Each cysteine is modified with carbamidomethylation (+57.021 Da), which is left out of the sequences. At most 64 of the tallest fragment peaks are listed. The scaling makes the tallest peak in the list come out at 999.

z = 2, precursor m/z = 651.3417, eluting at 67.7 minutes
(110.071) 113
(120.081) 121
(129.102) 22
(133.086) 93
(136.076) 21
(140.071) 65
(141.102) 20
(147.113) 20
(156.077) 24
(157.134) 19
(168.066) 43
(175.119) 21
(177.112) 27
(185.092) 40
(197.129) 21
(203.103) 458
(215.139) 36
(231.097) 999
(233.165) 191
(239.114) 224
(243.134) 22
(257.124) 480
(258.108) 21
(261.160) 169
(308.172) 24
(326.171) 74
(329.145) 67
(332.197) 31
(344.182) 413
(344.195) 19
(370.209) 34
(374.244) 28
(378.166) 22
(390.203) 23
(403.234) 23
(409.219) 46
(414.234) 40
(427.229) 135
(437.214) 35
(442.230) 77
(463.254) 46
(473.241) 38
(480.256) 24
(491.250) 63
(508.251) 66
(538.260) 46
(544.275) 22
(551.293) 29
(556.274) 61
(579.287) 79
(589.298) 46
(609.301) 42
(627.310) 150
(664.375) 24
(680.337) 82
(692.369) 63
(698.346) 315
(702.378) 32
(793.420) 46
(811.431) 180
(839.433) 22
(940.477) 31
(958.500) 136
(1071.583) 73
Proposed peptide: TELFIAAEGIHT
How sure: confident
Not ruled out: nothing close
Modified residues: none
Elemental formula: C59H92N14O19
Backbone bonds with an ion: 9 of 11
Source protein: Large ribosomal subunit protein uL2 (RPL8, P62917)
Location: 73-84
Protein's organism: Homo sapiens
Precursor neutral mass: 1300.669 Da
Order not shown by the fragments: T1-E2, H11-T12
Identified fragments: 110.071 is imm. H | 120.081 is imm. F | 203.103 is a2 | 215.139 is internal EL-CO | 231.097 is b2 | 233.165 is internal LF-CO | 239.114 is y2-H2O | 243.134 is internal EL | 257.124 is y2 | 258.108 is internal AEG | 261.160 is internal LF | 308.172 is internal GIH | 326.171 is b3-H2O | 329.145 is internal AAEG | 332.197 is internal FIA | 344.182 is b3 | 370.209 is y3 | 374.244 is internal LFI | 390.203 is internal ELF | 403.234 is internal FIAA | 409.219 is y4-H2O | 427.229 is y4 | 437.214 is internal EGIH | 463.254 is a4 | 473.241 is b4-H2O | 491.250 is b4 | 538.260 is y5-H2O | 556.274 is y5 | 609.301 is y6-H2O | 627.310 is y6 | 680.337 is y7-H2O | 698.346 is y7 | 793.420 is y8-H2O | 811.431 is y8 | 958.500 is y9 | 1071.583 is y10

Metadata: Material from Homo sapiens was analysed. Frag. method: HCD.